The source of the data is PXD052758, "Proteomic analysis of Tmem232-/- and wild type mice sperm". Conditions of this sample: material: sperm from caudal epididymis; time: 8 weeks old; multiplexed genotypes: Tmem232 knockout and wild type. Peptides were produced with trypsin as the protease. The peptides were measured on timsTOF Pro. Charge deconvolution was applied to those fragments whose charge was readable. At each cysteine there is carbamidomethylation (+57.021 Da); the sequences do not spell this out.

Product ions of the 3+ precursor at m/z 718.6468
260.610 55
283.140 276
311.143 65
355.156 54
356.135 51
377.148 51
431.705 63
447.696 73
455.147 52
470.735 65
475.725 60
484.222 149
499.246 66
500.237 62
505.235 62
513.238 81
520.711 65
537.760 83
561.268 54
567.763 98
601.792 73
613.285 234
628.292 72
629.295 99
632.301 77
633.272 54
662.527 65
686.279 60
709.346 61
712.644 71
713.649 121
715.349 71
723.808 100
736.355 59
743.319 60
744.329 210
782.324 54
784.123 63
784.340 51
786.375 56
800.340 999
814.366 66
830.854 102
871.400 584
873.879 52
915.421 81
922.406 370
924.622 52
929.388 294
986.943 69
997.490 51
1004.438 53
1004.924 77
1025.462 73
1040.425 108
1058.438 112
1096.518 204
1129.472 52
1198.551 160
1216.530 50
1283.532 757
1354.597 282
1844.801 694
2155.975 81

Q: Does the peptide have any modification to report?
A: Nope.

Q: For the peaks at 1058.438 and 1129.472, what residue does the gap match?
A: Gap: 71.034 | Match: alanine (A) | Residue mass: 71.037

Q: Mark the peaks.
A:
m/z 628.29: y(6)
m/z 743.32: y(7) +D
m/z 800.34: y(8) +G
m/z 929.39: y(9) +E
m/z 1058.44: y(10) +E
m/z 1129.47: y(11) +A
m/z 1283.53: y(13) +PG
m/z 723.81: y(14)^2+ +Y
m/z 922.41: y(18)^2+
m/z 311.14: b(2) +FY
m/z 871.40: b(7)
m/z 1025.46: b(9) +PG
m/z 513.24: b(9)^2+
m/z 1096.52: b(10) +A
m/z 613.29: b(11)^2+ +E
m/z 1354.60: b(12) +E
m/z 873.88: b(16)^2+
m/z 782.32: y(8)-H2O
m/z 1040.43: y(10)-H2O
m/z 520.71: y(10)-H2O^2+
m/z 633.27: y(13)-H2O^2+
m/z 475.73: b(8)-H2O^2+
m/z 283.14: a(2)
m/z 712.64: parent-H2O^3+

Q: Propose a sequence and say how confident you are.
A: {"FYGKPDYPGAEEGDGYSSSK": "99%"}

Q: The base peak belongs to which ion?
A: m/z 800.340 is labelled y(8), which refers to the last 8 residues (GDGYSSSK), charge 1+.

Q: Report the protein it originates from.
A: Transmembrane channel-like protein 5 (Tmc5, Q32NZ6), residues 221 to 240.

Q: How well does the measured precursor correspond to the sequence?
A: The mass error is -1.8 ppm, as the calculated m/z is 718.6481.

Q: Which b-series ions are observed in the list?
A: b2, b7, b9, b10, b11, b12 and b16.